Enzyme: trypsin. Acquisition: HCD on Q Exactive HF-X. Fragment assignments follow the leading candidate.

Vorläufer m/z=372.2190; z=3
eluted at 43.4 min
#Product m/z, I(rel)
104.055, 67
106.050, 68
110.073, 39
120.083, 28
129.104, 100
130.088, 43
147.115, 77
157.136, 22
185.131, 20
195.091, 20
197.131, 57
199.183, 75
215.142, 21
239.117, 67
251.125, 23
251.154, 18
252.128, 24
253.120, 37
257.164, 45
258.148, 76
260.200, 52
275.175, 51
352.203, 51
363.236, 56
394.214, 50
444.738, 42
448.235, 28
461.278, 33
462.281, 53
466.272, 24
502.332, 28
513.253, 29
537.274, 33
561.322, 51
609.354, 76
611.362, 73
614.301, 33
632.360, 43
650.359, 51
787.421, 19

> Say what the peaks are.
147.12 is y1 +K, 275.18 is y2 +Q, 537.27 is y4 +FD, 650.36 is y5 +L, 787.42 is y6 +H, 394.21 is y6++, 444.74 is y7++ +T, 129.10 is y1-H2O, 130.09 is y1-NH3, 257.16 is y2-H2O, 258.15 is y2-NH3, 199.18 is a2, 352.20 is ITH internal, 513.25 is HLFD internal, 110.07 is immonium H, 120.08 is immonium F

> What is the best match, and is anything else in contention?
LITHLFDQK
Confidence: 99%